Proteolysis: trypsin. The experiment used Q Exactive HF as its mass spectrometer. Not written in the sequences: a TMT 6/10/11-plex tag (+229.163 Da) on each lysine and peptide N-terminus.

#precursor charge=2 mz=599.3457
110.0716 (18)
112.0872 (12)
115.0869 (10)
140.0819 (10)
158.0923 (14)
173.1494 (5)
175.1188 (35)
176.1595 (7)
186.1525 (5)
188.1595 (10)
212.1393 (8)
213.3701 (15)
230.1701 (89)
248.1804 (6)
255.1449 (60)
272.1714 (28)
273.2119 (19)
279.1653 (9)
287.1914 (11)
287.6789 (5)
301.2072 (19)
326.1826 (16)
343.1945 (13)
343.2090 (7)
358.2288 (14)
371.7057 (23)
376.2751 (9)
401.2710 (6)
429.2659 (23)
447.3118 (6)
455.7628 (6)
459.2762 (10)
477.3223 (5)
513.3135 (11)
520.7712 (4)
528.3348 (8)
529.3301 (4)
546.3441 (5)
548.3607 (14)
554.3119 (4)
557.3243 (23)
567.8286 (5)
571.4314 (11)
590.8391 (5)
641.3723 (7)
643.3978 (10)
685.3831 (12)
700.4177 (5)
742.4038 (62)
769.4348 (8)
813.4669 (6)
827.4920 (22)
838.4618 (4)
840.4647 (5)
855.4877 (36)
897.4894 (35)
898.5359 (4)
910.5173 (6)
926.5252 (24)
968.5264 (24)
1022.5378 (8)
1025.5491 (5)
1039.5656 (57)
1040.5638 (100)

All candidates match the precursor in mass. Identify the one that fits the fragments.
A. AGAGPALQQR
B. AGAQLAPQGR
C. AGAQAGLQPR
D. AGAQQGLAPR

D = AGAQQGLAPR.

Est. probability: 0.99
Fragment assignments:
  112.0872 imm. R-NH3
  158.0923 y1-NH3
  175.1188 y1
  230.1701 intact tag
  255.1449 y2-NH3
  272.1714 y2
  273.2119 a1
  301.2072 b1
  326.1826 y3-NH3
  343.2090 y3
  358.2288 b2
  401.2710 a3
  429.2659 b3
  513.3135 y5
  529.3301 a4
  557.3243 b4
  590.8391 parent-NH3^2
  641.3723 y6
  685.3831 b5
  742.4038 b6
  769.4348 y7
  827.4920 a7
  838.4618 b7-NH3
  840.4647 y8
  855.4877 b7
  897.4894 y9
  898.5359 a8
  926.5252 b8